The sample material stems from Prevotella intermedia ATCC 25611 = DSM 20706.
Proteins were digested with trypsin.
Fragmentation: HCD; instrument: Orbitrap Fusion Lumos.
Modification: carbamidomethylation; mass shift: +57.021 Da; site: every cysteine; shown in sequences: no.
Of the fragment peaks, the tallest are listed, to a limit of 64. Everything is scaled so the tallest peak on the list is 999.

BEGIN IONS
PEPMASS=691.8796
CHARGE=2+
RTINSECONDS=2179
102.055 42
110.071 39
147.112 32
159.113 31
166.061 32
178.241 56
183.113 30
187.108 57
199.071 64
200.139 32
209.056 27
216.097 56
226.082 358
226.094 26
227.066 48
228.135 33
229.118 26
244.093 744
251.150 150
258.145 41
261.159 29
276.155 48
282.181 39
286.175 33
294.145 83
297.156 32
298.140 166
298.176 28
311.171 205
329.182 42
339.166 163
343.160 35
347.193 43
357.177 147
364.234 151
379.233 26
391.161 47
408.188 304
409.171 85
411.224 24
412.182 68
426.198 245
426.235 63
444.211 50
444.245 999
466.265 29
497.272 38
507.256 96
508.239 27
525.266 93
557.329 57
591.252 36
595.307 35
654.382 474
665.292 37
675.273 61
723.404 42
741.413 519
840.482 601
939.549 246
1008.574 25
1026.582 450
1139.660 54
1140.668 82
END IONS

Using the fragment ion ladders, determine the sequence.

With a charge of 2+, the precursor at m/z 691.8796 amounts to 1381.745 Da as a neutral molecule.

Start at 19.018 (water plus a proton) and follow the y series from the C-terminus:
y1 147.112: +128.094 = K
y2 276.155: +129.043 = E
y3 347.193: +71.038 = A
y4 444.245: +97.052 = P
y5 557.329: +113.084 = L/I
y6 654.382: +97.053 = P
y7 741.413: +87.031 = S
y8 840.482: +99.069 = V
y9 939.549: +99.067 = V
y10 1026.582: +87.033 = S
y11 1139.660: +113.078 = L/I
The whole peptide (MH+) lies 243.09 above the last y ion, matching a gap that could be D + Q, or E + N, or G + W

The b series is read from the N-terminus and starts from a proton (1.007):
b2 244.093: +243.086 = a gap that could be D + Q, or E + N, or G + W
b3 357.177: +113.084 = L/I
b4 444.211: +87.034 = S

Putting the steps together: (243.086 Da)LSVVSPLPAEK. This is not a full sequence. L is written for L/I.

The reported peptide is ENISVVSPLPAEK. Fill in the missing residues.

EN accounts for the 243.086 gap (calc. 243.086).
The whole peptide comes to 1381.745 Da, against 1381.745 measured.

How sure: 99%
Marked peaks: 444.245 y4, 244.093 b2, 840.482 y8, 741.413 y7, 654.382 y6, 1026.582 y10, 226.082 b2-H2O, 939.549 y9, 426.198 b4-H2O, 298.140 internal PAE, 339.166 b3-H2O, 357.177 b3, 525.266 b5-H2O, 426.235 y4-H2O, 557.329 y5, 187.108 internal SV, 216.097 a2, 1139.660 y11, 444.211 b4, 276.155 y2, 227.066 b2-NH3, 347.193 y3, 329.182 a3, 102.055 a1, 723.404 y7-H2O, 258.145 y2-H2O, 282.181 internal LPA, 228.135 internal NI, 286.175 internal SVV, 200.139 internal NI-CO, 147.112 y1, 159.113 internal SV-CO, 298.176 internal SPL, 379.233 internal PLPA, 1008.574 y10-H2O, 411.224 internal LPAE